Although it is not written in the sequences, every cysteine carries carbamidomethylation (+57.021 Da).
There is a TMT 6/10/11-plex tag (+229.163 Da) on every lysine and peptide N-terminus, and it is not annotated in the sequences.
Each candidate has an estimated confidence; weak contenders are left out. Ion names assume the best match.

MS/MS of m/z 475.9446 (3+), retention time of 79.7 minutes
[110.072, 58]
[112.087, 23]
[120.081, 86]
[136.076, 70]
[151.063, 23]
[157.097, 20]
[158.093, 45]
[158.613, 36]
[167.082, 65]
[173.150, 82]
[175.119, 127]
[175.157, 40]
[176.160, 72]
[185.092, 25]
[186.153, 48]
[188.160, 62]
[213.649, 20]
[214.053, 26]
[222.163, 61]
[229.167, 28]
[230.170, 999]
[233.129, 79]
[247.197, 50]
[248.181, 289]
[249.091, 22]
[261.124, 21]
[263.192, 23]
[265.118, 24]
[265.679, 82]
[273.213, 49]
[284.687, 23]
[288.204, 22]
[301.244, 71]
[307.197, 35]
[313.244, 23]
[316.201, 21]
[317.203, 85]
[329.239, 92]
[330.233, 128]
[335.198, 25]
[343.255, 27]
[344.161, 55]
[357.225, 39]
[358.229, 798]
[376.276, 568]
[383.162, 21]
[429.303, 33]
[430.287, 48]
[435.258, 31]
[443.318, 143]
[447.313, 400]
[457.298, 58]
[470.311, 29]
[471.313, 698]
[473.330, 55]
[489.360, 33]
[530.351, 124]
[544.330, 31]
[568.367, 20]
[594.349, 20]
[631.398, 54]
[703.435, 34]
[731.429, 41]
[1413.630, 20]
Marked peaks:
- y1 +K, 376.276
- y2 +A, 447.313
- y3 +M(ox), 594.349
- b1 +Q, 358.229
- b2 +I, 471.313
- b3 +P, 568.367
- b4 +Y, 731.429
- y2-H2O, 429.303
- y2-NH3, 430.287
- y3-CH4SO, 530.351
- y4-CH4SO, 631.398
- a1, 330.233
- a2, 443.318
- a4, 703.435
- int(PY-CO), 233.129
- int(TM(ox)), 249.091
- int(PY), 261.124
- int(YT), 265.118
- immonium Y, 136.076
- cleaved tag, 230.170
What it could be:
1. QIPYTM(ox)AK (99%)
Precursor error: +1.2 ppm
Cleavages seen: 7 of 7
Precursor neutral mass: 1424.812 Da
Order not fixed by the main ion series: none

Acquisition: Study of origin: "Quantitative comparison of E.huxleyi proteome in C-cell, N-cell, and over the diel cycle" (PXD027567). Organism: Emiliania huxleyi. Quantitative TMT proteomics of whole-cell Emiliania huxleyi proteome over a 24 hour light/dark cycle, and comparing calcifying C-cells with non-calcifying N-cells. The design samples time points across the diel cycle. Digestion of the proteins employed trypsin. Instrument: Q Exactive HF; fragmentation: HCD.